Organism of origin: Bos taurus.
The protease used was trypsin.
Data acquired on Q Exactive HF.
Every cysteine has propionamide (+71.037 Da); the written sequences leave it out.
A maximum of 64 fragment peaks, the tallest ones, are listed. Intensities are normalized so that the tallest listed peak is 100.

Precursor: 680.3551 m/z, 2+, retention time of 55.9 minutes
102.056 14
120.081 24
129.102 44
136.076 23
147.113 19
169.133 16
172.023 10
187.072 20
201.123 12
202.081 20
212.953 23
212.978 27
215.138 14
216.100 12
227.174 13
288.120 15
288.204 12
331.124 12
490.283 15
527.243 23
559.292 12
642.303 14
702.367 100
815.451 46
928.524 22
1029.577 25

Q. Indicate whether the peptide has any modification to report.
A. No modification to report.

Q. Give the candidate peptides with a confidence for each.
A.
- SGGETLLPDTLEK | very strong, 99%

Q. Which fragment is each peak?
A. 102.056 = imm E; 129.102 = y(1)-H2O; 147.113 = y(1); 187.072 = internal GE; 202.081 = b(3); 215.138 = internal TL; 227.174 = internal LL; 288.120 = internal GET; 331.124 = b(4); 490.283 = y(4); 527.243 = b(6)-H2O; 702.367 = y(6); 815.451 = y(7); 928.524 = y(8); 1029.577 = y(9)

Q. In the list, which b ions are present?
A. b3 and b4.

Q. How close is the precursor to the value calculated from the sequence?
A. A theoretical m/z of 680.3537 puts the error at +2.0 ppm.

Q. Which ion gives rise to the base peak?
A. Peak at m/z 702.367, assigned y(6): the last 6 residues (PDTLEK), charge 1+.

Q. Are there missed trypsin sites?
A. Missed cleavages: none.